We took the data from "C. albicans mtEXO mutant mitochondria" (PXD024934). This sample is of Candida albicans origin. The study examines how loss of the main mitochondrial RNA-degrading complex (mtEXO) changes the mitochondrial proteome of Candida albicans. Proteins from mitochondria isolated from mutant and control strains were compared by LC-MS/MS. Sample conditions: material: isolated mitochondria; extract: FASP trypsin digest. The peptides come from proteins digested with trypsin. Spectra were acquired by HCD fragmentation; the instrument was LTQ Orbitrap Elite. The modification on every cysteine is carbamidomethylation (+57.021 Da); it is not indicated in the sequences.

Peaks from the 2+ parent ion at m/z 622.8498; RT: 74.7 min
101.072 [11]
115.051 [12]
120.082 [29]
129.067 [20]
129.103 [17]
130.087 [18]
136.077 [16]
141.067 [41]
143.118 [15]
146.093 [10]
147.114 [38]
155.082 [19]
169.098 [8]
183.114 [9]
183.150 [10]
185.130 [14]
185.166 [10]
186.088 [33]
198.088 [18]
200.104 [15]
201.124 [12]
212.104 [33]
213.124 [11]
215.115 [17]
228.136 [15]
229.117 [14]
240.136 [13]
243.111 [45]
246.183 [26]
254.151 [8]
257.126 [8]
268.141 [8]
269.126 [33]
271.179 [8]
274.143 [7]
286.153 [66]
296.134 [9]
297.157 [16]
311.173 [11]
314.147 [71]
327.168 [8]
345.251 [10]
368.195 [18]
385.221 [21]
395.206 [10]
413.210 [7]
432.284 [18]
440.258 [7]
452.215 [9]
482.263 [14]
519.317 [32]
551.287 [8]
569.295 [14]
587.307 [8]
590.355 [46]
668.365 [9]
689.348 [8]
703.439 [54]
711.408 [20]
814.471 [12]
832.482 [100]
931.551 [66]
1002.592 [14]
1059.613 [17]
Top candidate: GGAGAVELASSVVK [99%]
PTMs: none
Chemical formula: C53H93N15O19
Monoisotopic mass: 1243.6772 Da
Precursor error: +6.3 ppm
Matched intensity: 62%
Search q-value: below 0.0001
From protein: Mis12p (MIS12, A0A1D8PRL4)
Location: 880-893
Species: Candida albicans
Neutral mass: 1243.685 Da
Order not shown by the fragments: none
Fragment ions:
* 101.07 = internal GA-28
* 115.05 = b2
* 129.07 = internal GA
* 129.10 = y1-18
* 130.09 = y1-17
* 147.11 = y1
* 185.13 = internal LA
* 186.09 = b3
* 200.10 = internal AGA
* 215.12 = a4
* 228.14 = internal GAV
* 243.11 = b4
* 246.18 = y2
* 257.13 = internal GAGA
* 274.14 = internal SSV
* 286.15 = a5
* 296.13 = b5-18
* 314.15 = b5
* 345.25 = y3
* 395.21 = b6-18
* 432.28 = y4
* 519.32 = y5
* 590.36 = y6
* 703.44 = y7
* 814.47 = y8-18
* 832.48 = y8
* 931.55 = y9
* 1002.59 = y10
* 1059.61 = y11